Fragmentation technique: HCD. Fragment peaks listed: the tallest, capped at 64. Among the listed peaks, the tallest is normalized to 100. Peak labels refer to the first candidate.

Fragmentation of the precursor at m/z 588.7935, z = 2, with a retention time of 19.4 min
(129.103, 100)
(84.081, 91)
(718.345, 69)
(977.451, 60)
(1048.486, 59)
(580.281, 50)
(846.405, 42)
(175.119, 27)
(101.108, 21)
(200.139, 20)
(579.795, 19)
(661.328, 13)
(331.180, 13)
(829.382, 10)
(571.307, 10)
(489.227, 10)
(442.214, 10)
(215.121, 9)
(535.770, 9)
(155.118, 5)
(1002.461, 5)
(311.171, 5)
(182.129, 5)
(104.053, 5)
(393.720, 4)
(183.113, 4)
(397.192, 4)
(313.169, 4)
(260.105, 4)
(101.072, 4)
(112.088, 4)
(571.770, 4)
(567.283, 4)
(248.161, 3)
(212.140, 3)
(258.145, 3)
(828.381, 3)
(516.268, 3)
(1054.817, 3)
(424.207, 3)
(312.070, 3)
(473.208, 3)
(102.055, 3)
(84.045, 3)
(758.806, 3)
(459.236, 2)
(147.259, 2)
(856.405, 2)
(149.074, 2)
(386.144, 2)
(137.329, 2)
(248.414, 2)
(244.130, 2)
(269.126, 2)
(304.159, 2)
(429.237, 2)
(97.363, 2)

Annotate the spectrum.
84.045 E-H2O immonium
84.081 K-NH3 immonium
101.072 Q immonium
101.108 a1
102.055 E immonium
104.053 M immonium
112.088 R-NH3 immonium
175.119 y1
182.129 b2-H2O
183.113 b2-NH3
200.139 b2
260.105 MQ internal
304.159 y2
313.169 b3-H2O
331.180 b3
442.214 b4-NH3
459.236 b4
489.227 y9++
516.268 b5
579.795 prec-H2O++
580.281 prec-NH3++
661.328 y6
718.345 y7
828.381 y8-H2O
829.382 y8-NH3
846.405 y8
856.405 b9-NH3
977.451 y9
1002.461 b10
1048.486 y10

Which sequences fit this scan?
KAMQGAGTQER
Chance of being right: 99%

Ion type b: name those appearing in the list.
b2, b3, b4, b5 and b10.

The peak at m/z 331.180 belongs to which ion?
The m/z 331.180 peak is b3, meaning the first 3 residues (KAM), charge 1+.

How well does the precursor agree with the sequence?
Taking 588.7931 as the calculated m/z, the error equals +0.6 ppm.